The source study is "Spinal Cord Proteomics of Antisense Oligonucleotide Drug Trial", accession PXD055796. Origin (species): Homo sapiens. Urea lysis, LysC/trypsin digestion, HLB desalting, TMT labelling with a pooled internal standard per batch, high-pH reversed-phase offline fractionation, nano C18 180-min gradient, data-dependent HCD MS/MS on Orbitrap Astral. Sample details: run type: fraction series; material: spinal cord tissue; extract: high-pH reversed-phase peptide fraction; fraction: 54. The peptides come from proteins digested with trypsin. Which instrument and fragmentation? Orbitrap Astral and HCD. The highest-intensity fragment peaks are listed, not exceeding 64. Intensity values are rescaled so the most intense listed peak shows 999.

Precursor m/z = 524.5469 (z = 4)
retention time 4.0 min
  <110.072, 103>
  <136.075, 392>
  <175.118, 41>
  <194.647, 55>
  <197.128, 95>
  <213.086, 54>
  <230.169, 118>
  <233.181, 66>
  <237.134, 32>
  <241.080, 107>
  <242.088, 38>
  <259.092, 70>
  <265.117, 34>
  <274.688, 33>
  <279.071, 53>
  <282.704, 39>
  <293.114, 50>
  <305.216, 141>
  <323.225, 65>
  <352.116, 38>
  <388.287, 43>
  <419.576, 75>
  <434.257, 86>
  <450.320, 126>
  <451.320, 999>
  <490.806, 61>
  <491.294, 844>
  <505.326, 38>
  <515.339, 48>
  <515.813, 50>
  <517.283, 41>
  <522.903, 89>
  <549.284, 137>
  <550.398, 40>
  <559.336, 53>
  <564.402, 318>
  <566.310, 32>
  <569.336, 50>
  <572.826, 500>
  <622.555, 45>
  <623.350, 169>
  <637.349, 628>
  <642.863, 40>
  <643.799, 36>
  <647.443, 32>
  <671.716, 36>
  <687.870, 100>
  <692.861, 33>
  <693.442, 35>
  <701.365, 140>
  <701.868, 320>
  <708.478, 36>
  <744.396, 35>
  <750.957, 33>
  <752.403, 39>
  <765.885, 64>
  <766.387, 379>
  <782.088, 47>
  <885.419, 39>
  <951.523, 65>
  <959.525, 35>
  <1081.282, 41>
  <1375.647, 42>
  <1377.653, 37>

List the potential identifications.
(+304.21)-EDK(+304.21)YEEEIK(+304.21)
Reliability: very high, 99%

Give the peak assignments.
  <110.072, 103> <?>
  <136.075, 392> <imm Y>
  <175.118, 41> <?>
  <194.647, 55> <?>
  <197.128, 95> <?>
  <213.086, 54> <?>
  <230.169, 118> <?>
  <233.181, 66> <?>
  <237.134, 32> <?>
  <241.080, 107> <int EE-H2O>
  <242.088, 38> <?>
  <259.092, 70> <int EE>
  <265.117, 34> <int YE-CO>
  <274.688, 33> <?>
  <279.071, 53> <?>
  <282.704, 39> <y2++>
  <293.114, 50> <int YE>
  <305.216, 141> <intact tag>
  <323.225, 65> <?>
  <352.116, 38> <?>
  <388.287, 43> <?>
  <419.576, 75> <?>
  <434.257, 86> <b1>
  <450.320, 126> <?>
  <451.320, 999> <y1>
  <490.806, 61> <?>
  <491.294, 844> <b3++>
  <505.326, 38> <?>
  <515.339, 48> <?>
  <515.813, 50> <?>
  <517.283, 41> <?>
  <522.903, 89> <?>
  <549.284, 137> <b2>
  <550.398, 40> <?>
  <559.336, 53> <?>
  <564.402, 318> <y2>
  <566.310, 32> <?>
  <569.336, 50> <?>
  <572.826, 500> <b4++>
  <622.555, 45> <?>
  <623.350, 169> <?>
  <637.349, 628> <b5++>
  <642.863, 40> <?>
  <643.799, 36> <?>
  <647.443, 32> <?>
  <671.716, 36> <?>
  <687.870, 100> <?>
  <692.861, 33> <b6-H2O++>
  <693.442, 35> <y3>
  <701.365, 140> <?>
  <701.868, 320> <b6++>
  <708.478, 36> <?>
  <744.396, 35> <?>
  <750.957, 33> <?>
  <752.403, 39> <?>
  <765.885, 64> <?>
  <766.387, 379> <b7++>
  <782.088, 47> <?>
  <885.419, 39> <?>
  <951.523, 65> <y5>
  <959.525, 35> <?>
  <1081.282, 41> <?>
  <1375.647, 42> <?>
  <1377.653, 37> <?>

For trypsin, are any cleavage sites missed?
1 in total, after K3.

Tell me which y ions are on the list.
y1, y2, y3 and y5.